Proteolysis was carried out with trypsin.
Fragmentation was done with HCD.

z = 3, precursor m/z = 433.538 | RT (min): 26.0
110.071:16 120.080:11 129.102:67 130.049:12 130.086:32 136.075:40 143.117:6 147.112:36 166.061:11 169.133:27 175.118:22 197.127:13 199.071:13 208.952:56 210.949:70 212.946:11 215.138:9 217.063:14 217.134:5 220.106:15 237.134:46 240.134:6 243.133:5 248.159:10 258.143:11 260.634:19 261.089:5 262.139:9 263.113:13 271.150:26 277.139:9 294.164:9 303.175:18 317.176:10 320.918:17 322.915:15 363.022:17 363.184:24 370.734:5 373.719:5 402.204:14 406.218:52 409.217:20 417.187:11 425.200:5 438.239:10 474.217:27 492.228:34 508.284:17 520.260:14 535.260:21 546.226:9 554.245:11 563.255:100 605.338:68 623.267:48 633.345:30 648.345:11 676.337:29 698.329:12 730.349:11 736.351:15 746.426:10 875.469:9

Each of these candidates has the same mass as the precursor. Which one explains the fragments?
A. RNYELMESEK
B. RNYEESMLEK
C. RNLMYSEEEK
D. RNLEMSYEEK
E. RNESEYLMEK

Option: A; peptide: RNYELMESEK.

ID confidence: 0.99
Fragment ions: 147.11 (y(1)); 363.18 (y(3)); 492.23 (y(4)); 623.27 (y(5)); 736.35 (y(6)); 271.15 (b(2)); 563.26 (b(4)); 676.34 (b(5)); 129.10 (y(1)-18); 130.09 (y(1)-17); 258.14 (y(2)-18); 474.22 (y(4)-18); 417.19 (b(3)-17); 546.23 (b(4)-17); 406.22 (a(3)); 535.26 (a(4)); 648.35 (a(5)); 136.08 (imm Y)